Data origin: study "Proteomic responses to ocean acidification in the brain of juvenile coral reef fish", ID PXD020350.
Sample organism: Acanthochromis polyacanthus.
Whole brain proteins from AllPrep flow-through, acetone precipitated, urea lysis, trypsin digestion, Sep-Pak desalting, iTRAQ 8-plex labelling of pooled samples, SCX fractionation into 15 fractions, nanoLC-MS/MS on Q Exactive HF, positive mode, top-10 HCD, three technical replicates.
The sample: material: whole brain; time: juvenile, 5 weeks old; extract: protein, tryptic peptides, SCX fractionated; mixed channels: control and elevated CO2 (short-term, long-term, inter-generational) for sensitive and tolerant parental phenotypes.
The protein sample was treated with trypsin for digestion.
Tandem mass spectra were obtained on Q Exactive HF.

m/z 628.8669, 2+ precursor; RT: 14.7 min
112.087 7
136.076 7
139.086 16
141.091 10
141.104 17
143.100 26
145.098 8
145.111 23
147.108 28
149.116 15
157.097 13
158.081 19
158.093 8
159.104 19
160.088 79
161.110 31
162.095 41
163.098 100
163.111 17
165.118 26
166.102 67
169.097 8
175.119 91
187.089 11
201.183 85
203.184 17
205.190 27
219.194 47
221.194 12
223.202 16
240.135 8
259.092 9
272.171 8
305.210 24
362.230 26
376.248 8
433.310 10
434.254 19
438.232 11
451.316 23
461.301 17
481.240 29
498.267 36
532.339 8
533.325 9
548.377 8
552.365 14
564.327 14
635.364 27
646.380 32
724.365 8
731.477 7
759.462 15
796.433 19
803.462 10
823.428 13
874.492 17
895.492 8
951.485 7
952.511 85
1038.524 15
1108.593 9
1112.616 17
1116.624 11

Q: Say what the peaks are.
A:
m/z 175.119: y1 +R
m/z 498.267: y4 +PPE
m/z 796.433: y7 +ANI
m/z 895.492: y8 +V
m/z 362.230: b1 +[iTRAQ8plex]-G
m/z 461.301: b2 +V
m/z 532.339: b3 +A
m/z 646.380: b4 +N
m/z 759.462: b5 +I
m/z 158.093: y1-17
m/z 481.240: y4-17
m/z 433.310: a2
m/z 112.087: immonium R-17
m/z 305.210: whole tag

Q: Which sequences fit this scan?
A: [iTRAQ8plex]-GVANIPPER
Confidence: 0.99
Could also be: none found